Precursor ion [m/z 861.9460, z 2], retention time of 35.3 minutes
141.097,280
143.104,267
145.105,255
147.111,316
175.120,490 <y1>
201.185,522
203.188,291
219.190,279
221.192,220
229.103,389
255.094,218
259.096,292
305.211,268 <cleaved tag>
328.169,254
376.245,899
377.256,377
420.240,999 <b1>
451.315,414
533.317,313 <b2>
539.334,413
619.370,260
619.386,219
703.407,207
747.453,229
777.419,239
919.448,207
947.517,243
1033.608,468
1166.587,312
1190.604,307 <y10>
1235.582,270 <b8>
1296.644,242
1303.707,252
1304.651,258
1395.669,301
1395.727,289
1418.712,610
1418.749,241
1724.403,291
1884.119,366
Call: (itraq8)-DIEDVTEEIVTR [strong, 90%]
Calculated mass: 1721.8990 Da; Error: -12.5 ppm; Matched intensity: 20%; Backbone bonds with an ion: 4 of 11; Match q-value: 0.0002; From protein: Terpene cyclase/mutase family member (Ahy_A10g049875, A0A445B827); Protein's organism: Arachis hypogaea

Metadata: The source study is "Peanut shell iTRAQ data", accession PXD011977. Organism of origin: Arachis hypogaea. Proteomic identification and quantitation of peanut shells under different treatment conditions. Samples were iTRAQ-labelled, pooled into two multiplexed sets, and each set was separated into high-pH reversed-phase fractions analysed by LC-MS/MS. Conditions of this sample: run type: fraction series; material: shell; extract: high-pH reversed-phase peptide fraction; itraq channels: mixed treatment conditions. The protein sample was treated with trypsin for digestion. Tandem mass spectra were obtained on TripleTOF 5600.